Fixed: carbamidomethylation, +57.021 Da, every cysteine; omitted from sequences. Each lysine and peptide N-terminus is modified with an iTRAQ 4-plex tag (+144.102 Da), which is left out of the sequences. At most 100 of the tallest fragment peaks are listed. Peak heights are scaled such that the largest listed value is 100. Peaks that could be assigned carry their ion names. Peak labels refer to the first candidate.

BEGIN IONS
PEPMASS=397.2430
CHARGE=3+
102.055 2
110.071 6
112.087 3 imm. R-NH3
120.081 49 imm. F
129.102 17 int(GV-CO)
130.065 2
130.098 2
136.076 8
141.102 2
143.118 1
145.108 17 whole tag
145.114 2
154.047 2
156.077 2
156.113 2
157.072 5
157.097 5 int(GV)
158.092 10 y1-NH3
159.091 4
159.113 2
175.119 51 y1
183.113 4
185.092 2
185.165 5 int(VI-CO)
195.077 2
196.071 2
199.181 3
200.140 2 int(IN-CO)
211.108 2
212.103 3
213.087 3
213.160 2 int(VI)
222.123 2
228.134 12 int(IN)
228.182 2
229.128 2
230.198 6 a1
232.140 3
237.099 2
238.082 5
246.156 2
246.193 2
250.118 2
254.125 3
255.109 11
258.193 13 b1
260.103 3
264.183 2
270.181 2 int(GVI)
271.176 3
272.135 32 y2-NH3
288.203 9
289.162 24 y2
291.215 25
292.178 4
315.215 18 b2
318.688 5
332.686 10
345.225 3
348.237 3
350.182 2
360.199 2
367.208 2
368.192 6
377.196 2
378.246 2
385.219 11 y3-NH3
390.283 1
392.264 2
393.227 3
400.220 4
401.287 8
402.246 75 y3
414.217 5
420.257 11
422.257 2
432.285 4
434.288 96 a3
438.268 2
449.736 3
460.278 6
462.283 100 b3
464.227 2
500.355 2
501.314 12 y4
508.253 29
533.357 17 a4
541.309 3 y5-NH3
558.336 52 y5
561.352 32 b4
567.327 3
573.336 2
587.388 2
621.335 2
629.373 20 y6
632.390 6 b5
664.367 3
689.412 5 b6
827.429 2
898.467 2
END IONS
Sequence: LGFVAGVINR 99%
Mass error: -2.4 ppm
Bonds covered: 9 of 9
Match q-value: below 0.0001
Protein: V-type proton ATPase 116 kDa subunit a 1 (Atp6v0a1, Q9Z1G4)
Position in protein: 175-184
Measured neutral mass: 1188.707 Da

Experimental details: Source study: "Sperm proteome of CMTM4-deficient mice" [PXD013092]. Origin (species): Mus musculus. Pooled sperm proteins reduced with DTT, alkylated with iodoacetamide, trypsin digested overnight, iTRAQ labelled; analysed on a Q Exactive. Sample conditions: material: sperm; itraq mix: Cmtm4 knockout and wild type. Cleaved with trypsin. Recorded on Q Exactive.